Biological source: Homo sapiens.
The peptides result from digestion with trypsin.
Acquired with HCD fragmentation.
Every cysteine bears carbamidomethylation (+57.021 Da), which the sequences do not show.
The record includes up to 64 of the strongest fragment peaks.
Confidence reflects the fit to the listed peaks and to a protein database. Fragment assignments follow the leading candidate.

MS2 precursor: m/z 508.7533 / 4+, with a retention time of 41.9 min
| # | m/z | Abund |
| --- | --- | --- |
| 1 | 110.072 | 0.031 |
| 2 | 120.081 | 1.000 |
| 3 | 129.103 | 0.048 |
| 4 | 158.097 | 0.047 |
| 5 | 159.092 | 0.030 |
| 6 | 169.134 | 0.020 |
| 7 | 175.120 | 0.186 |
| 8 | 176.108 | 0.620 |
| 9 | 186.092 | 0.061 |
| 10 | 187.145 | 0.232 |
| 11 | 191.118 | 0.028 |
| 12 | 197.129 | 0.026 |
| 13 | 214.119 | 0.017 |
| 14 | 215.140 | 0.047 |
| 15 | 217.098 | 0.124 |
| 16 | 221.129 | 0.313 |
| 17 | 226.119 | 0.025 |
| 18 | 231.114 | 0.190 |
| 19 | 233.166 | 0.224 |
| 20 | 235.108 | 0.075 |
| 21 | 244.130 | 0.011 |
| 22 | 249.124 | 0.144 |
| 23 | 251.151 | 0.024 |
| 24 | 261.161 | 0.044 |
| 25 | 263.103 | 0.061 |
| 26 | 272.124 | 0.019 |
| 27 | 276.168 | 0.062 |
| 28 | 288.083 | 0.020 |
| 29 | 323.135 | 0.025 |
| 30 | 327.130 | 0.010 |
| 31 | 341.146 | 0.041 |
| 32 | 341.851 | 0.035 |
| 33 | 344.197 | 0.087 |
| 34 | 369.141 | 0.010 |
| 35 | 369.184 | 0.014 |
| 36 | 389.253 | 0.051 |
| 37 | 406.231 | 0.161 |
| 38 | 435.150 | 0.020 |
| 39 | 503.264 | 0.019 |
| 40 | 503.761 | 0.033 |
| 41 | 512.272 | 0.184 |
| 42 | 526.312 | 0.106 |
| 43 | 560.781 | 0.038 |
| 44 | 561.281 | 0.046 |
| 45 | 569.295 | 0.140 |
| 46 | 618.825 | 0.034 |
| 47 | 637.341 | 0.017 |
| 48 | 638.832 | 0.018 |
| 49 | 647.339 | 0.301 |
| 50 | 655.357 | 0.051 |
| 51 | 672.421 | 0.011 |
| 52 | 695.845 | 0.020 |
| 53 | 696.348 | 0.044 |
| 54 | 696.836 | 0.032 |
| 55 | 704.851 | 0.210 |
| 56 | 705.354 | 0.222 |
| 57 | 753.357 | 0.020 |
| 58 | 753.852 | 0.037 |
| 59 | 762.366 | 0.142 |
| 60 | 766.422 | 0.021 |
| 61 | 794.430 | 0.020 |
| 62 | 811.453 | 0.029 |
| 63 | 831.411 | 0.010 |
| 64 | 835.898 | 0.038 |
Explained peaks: y1 +R 175.120, y2 +T 276.168, y3 +L 389.253, y4 +H 526.312, y4(3+) 176.108, y5 +E 655.357, y6 +R 811.453, y6(2+) 406.231, y8(2+) +PD 512.272, y8(3+) 341.851, y9(2+) +N 569.295, y10(2+) +V 618.825, y11(2+) +G 647.339, y12(2+) +N[Deamidated] 704.851, y13(2+) +D 762.366, y14(2+) +F 835.898, b2 +FT 249.124, b13(2+) 753.852, y5-18 637.341, y6-17 794.430, y8-18(2+) 503.264, y8-17(2+) 503.761, y9-17(2+) 560.781, y11-17(2+) 638.832, y12-18(2+) 695.845, y12-17(2+) 696.348, y13-18(2+) 753.357, b2-18 231.114, b3-18 344.197, a2 221.129, internal-TI-28 187.145, internal-TI-18 197.129, internal-VN 214.119, internal-TI 215.140, internal-IF-28 233.166, internal-FD-28 235.108, internal-HL 251.151, internal-IF 261.161, internal-FD 263.103, internal-N[Deamidated]GV 272.124, internal-DN[Deamidated]G 288.083, internal-NPD 327.130, internal-FDN[Deamidated]G 435.150, immonium H 110.072, immonium F 120.081, y9-17(2+)+i 561.281, y12(2+)+i 705.354
Ranking: {"FTIFDN[Deamidated]GVNPDREHLTR": "very high"}
Chemical formula: C89H134N26O29
Calculated mass: 2030.9810 Da
Precursor mass error: +1.5 ppm
Matched intensity: 91%
Protein match: Tubby-related protein 2 (TULP2, O00295)
Protein's organism: Homo sapiens
Stretches of unproven order: F1-T2, P10-D11